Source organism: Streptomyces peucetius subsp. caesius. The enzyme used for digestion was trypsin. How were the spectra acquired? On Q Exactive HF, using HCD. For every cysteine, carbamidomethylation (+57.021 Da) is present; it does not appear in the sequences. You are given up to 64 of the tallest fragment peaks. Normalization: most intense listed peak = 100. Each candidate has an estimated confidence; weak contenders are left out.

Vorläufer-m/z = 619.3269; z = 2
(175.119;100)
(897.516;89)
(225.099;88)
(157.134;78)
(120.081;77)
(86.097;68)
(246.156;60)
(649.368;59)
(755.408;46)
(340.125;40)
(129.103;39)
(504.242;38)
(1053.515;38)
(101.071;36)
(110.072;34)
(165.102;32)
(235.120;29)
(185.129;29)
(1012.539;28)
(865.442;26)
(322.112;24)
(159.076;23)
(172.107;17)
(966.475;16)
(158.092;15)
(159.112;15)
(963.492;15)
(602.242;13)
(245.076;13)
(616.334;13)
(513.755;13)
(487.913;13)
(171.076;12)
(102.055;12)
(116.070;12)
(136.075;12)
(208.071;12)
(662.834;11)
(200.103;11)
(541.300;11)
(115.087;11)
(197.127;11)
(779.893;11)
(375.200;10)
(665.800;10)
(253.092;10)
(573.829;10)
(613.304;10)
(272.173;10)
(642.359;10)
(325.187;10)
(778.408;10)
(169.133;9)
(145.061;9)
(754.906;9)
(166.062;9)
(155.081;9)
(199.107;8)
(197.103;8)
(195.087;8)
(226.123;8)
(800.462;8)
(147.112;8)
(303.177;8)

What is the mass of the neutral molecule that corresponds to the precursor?
Take the m/z, subtract 1.00728, multiply what remains by 2, and you get 1236.639 Da.

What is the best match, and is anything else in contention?
1) ALSTSEPTLYR, probability 99%

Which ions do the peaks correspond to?
- Imm-L/I, 86.097
- Imm-E, 102.055
- Imm-Y, 136.075
- a2, 157.134
- y1-NH3, 158.092
- y1, 175.119
- b2, 185.129
- y5^2+, 325.187
- y5, 649.368
- y6, 778.408
- y7, 865.442
- y9, 1053.515

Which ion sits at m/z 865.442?
You are looking at y7 at m/z 865.442, which corresponds to the last 7 residues (SEPTLYR), charge 1+.